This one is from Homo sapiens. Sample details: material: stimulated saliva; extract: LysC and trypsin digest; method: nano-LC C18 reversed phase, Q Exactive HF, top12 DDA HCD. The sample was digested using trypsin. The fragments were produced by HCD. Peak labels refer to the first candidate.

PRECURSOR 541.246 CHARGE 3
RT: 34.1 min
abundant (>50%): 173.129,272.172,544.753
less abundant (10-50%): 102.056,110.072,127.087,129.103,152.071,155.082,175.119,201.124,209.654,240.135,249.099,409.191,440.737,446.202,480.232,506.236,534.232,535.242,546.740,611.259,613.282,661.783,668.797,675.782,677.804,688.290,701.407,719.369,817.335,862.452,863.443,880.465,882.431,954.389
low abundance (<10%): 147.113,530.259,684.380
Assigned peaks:
272.172: y2
544.753: y9++
613.282: y10++
675.782: b12++
480.232: y8++
110.072: imm H
535.242: precursor-H2O+++
677.804: y11++
175.119: y1
240.135: a3
102.056: imm E
534.232: b5
611.259: b11++
668.797: y11-H2O++
506.236: a5
546.740: b10++
530.259: y4
Peptide call: (-17.03)-QGVEHEASRDEEPR
P(correct): 99%
Modifications: cyclisation to pyroglutamate on the N-terminus
Elemental formula: C65H100N22O27
Calculated mass: 1620.7128 Da
Bonds covered: 8 of 13
Species: Homo sapiens
Neutral mass: 1620.716 Da